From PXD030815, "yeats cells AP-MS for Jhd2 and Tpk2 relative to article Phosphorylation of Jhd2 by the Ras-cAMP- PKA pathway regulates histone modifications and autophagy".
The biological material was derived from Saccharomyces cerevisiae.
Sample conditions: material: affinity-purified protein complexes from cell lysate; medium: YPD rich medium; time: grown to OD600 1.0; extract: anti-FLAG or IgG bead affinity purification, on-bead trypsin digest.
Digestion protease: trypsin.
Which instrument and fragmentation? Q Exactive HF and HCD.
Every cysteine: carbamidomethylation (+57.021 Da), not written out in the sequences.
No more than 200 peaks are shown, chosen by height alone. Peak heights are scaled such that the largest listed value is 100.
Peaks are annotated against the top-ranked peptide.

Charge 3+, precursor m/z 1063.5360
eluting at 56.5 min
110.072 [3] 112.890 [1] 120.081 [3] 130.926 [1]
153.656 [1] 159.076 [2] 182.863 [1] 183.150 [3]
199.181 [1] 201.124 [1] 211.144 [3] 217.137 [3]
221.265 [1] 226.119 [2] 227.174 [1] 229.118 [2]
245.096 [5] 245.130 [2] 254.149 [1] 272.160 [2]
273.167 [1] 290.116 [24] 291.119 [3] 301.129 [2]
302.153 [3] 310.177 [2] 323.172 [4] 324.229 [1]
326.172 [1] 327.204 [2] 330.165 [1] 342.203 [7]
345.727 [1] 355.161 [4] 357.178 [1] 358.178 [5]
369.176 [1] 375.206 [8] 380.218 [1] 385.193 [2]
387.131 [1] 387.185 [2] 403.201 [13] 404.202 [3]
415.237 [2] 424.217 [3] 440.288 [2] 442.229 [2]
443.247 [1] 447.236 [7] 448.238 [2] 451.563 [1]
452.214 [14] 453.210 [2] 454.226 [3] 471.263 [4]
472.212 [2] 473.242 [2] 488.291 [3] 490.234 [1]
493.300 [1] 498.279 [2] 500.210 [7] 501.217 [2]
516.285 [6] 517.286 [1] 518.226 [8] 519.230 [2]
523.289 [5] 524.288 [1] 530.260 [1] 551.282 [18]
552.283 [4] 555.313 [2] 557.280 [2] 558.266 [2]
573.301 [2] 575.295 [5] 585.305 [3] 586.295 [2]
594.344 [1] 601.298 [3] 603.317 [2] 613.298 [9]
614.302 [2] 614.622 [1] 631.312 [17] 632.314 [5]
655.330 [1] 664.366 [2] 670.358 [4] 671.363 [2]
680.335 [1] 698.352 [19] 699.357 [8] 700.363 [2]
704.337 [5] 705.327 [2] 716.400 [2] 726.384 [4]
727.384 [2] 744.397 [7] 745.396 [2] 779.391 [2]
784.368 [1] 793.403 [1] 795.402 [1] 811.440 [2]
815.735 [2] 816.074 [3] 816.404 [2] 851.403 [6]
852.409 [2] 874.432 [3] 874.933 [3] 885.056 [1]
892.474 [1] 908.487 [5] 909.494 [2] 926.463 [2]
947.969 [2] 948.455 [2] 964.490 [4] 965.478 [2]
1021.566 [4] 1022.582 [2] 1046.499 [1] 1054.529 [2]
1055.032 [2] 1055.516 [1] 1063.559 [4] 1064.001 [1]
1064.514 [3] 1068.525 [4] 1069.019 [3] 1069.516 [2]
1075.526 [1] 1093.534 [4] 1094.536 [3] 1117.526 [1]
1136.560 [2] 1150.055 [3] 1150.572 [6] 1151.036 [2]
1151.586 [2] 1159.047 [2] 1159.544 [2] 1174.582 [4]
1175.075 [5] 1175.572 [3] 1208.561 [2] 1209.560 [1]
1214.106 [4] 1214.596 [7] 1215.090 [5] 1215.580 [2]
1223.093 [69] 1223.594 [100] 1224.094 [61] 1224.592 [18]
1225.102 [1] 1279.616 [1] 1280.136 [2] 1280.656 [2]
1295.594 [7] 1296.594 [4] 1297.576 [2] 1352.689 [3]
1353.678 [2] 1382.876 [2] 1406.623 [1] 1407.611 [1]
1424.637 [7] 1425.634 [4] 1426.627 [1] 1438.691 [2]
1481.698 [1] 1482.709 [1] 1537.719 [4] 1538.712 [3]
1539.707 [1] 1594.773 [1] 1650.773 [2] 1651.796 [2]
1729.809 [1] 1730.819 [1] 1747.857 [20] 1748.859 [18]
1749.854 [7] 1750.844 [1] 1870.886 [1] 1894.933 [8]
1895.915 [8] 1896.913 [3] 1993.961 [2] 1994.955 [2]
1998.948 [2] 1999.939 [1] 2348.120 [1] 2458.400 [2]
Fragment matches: 310.177 y2, 447.236 y3, 575.295 y4, 704.337 y5, 851.403 y6, 964.490 y7, 1093.534 y8, 1208.561 y9, 1295.594 y10, 1424.637 y11, 1537.719 y12, 1747.857 y14, 874.432 y14²⁺, 1894.933 y15, 947.969 y15²⁺, 1174.582 y19²⁺, 159.076 b2, 290.116 b3, 403.201 b4, 516.285 b5, 631.312 b6, 744.397 b7, 558.266 y4-NH3, 1075.526 y8-H2O, 1406.623 y11-H2O, 1730.819 y14-NH3, 1214.106 y20-H2O²⁺, 1214.596 y20-NH3²⁺, 385.193 b4-H2O, 498.279 b5-H2O, 613.298 b6-H2O, 726.384 b7-H2O, 375.206 a4, 488.291 a5, 603.317 a6, 716.400 a7, 183.150 internal LP-CO, 199.181 internal IL-CO, 201.124 internal LD-CO, 211.144 internal LP, 217.137 internal MI-CO, 226.119 internal PQ, 227.174 internal IL, 229.118 internal LD, 245.130 internal MI, 301.129 internal HY, 302.153 internal GMI, 323.172 internal PPQ, 324.229 internal PLL, 326.172 internal DLP, 330.165 internal LES, 342.203 internal ILD, 355.161 internal PQE, 357.178 internal QEV, 415.237 internal GMIL, 452.214 internal PPQE, 473.242 internal MILD, 551.282 internal PPQEV, 601.298 internal PQEVF, 655.330 internal PLLESD, 698.352 internal PPQEVF, 110.072 H immonium, 120.081 F immonium, 291.119 b3 13C, 404.202 b4 13C, 448.238 y3 13C, 517.286 b5 13C, 552.283 internal PPQEV 13C, 614.302 b6-H2O 13C, 632.314 b6 13C, 699.357 internal PPQEVF 13C, 700.363 internal PPQEVF 13C2, 727.384 b7-H2O 13C, 745.396 b7 13C, 852.409 y6 13C, 874.933 y14²⁺ 13C, 1094.536 y8 13C, 1175.075 y19²⁺ 13C, 1175.572 y19²⁺ 13C2, 1209.560 y9 13C, 1215.090 y20-NH3²⁺ 13C, 1296.594 y10 13C, 1425.634 y11 13C, 1426.627 y11 13C2, 1538.712 y12 13C, 1539.707 y12 13C2, 1748.859 y14 13C, 1749.854 y14 13C2, 1750.844 y14 13C3
Peptide call: TGMILDLPPQEVFPLLESDELFEQHYK (0.99)
Modifications: none
Elemental formula: C147H222N32O45S
Theoretical neutral mass: 3187.5788 Da
Precursor error: +2.3 ppm
Matched intensity: 46%
Protein match: Polyadenylate-binding protein, cytoplasmic and nuclear (PAB1, P04147)
Protein's organism: Saccharomyces cerevisiae
Order not shown by the fragments: T1-G2, P9-V12, P14-L15, Y26-K27